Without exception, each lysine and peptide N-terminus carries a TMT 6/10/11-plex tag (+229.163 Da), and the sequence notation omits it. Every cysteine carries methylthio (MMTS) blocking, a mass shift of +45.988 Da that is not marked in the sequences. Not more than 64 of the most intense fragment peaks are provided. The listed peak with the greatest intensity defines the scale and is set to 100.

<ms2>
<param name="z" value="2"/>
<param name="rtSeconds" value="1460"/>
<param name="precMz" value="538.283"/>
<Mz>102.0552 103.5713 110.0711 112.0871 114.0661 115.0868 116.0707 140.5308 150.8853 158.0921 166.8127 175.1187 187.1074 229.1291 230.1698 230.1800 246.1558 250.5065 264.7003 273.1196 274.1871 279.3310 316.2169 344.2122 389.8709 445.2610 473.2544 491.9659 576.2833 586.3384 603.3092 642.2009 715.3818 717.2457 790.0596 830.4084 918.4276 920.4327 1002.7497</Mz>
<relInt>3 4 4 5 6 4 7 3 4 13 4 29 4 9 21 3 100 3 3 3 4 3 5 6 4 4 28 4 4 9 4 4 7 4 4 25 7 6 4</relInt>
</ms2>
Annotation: [(102.06, "E immonium"), (112.09, "R-NH3 immonium"), (158.09, "y1-NH3"), (175.12, "y1"), (229.13, "y2-NH3"), (230.17, "cleaved tag"), (246.16, "y2"), (316.22, "a1"), (344.21, "b1"), (445.26, "a2"), (473.25, "b2"), (586.34, "b3"), (603.31, "y5"), (715.38, "b4"), (830.41, "b5")]
Assignment: NEIEDAR
Confidence: near certain, 99%
Mods: only the fixed ones
Molecular formula: C41[13C]4H75N12[15N]O17
Monoisotopic mass: 1074.5508 Da
Taxon: Oryctolagus cuniculus

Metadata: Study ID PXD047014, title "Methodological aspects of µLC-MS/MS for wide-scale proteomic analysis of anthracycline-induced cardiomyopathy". Taxon: Oryctolagus cuniculus. Experimental condition: strain: New Zealand White; material: left ventricular myocardium; tmt channels: daunorubicin-treated and saline control, 3 animals each. Cleavage enzyme: trypsin. Acquisition: HCD on Q Exactive.